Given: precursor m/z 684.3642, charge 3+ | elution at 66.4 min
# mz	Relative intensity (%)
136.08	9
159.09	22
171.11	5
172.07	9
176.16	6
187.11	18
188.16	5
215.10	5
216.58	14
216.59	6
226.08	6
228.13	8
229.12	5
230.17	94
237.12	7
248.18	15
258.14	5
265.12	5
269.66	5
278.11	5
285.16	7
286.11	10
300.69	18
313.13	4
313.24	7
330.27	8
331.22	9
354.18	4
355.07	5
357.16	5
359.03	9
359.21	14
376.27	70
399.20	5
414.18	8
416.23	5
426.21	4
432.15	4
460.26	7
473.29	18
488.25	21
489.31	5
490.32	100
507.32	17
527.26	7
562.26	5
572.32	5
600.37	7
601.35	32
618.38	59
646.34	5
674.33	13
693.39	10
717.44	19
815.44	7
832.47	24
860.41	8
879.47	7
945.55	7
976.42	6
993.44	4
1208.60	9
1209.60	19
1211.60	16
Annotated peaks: 376.27 (y1 +K[+229.1629]), 490.32 (y2 +N), 618.38 (y3 +Q), 717.44 (y4 +V), 832.47 (y5 +D), 945.55 (y6 +L), 171.11 (b2 +IG), 258.14 (b3 +S), 993.44 (b9), 600.37 (y3-H2O), 601.35 (y3-NH3), 815.44 (y5-NH3), 426.21 (b4-H2O), 527.26 (b5-H2O), 976.42 (b9-NH3), 172.07 (int. NG), 187.11 (int. DV-CO), 215.10 (int. DV), 228.13 (int. NI), 229.12 (int. LD), 237.12 (int. TY-CO), 265.12 (int. TY), 278.11 (int. YN), 285.16 (int. GNI), 286.11 (int. NGN), 399.20 (int. NGNI), 136.08 (Imm-Y), 159.09 (Imm-W), 230.17 (tag ion)
Matches:
1. IGSWTYNGNILDVQNK[+229.1629] (0.99)
Molecular formula: C89[13C]4H144N23[15N]O28
Theoretical neutral mass: 2050.0686 Da
Precursor error: +1.0 ppm
Bonds covered: 9 of 15
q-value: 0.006
Precursor neutral mass: 2050.071 Da
Order not shown by the fragments: I1-G2, W4-N9

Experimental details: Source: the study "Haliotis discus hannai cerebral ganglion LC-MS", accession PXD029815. Sampled organism(s): Haliotis discus hannai. The sample: run type: fraction series; material: cerebral ganglion; time of day: 00:00 (group D) and 12:00 (group L) mixed in TMT set. Proteins were cut into peptides with trypsin. The measurements used LTQ FT as the mass spectrometer and HCD for fragmentation.